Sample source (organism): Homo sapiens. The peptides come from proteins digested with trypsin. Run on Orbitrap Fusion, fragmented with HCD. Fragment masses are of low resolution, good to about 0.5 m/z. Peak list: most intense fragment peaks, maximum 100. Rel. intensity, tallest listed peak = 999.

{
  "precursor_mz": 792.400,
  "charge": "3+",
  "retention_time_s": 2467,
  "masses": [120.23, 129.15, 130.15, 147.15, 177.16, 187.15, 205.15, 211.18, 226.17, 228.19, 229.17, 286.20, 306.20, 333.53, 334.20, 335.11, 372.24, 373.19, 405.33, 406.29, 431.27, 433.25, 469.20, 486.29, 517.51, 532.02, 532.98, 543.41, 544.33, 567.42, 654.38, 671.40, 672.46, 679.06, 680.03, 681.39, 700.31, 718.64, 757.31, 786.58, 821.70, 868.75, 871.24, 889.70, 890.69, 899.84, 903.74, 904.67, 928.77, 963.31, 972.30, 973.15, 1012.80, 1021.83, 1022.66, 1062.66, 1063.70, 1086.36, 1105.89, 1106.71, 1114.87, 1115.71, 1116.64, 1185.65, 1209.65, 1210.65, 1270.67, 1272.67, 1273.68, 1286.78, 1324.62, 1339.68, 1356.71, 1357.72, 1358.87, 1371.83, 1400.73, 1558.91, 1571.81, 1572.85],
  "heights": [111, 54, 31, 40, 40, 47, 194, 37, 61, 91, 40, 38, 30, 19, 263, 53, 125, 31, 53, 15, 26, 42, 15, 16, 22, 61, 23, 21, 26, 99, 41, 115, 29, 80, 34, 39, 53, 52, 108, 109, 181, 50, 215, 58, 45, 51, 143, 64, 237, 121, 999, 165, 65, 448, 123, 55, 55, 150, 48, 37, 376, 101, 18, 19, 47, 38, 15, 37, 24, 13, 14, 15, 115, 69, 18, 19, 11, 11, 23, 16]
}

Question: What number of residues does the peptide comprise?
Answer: 21 residues in total.

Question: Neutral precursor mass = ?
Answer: The neutral mass is 2374.178 Da, from (m/z − 1.00728) × 3.

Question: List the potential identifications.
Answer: FGEVSDVEIITRKDDQGNPQK (0.99)

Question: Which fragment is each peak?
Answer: 972.30 y17 2+; 1021.83 y18 2+; 1114.87 y20 2+; 334.20 b3; 928.77 y16 2+; 871.24 y15 2+; 205.15 b2; 821.70 y14 2+; 1086.36 y19 2+; 372.24 y3; 963.31 y17-H2O 2+; 671.40 y6; 120.23 F immonium; 757.31 y13 2+; 129.15 y1-H2O; 187.15 b2-H2O; 433.25 b4; 654.38 y6-NH3; 147.15 y1; 177.16 a2; 373.19 y3 isotope; 306.20 a3; 672.46 y6 isotope; 1571.81 b14-H2O; 543.41 y5; 1185.65 y10; 486.29 y4; 1286.78 y11

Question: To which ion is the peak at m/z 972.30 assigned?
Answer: Ion: y17 2+. m/z: 972.30. Corresponds to the last 17 residues (SDVEIITRKDDQGNPQK), charge 2+.

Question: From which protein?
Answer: Nucleolar protein 8 (NOL8, Q76FK4), residues 31 to 51.

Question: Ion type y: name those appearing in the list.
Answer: y1, y3, y4, y5, y6, y10, y11, y13, y14, y15, y16, y17, y18, y19 and y20.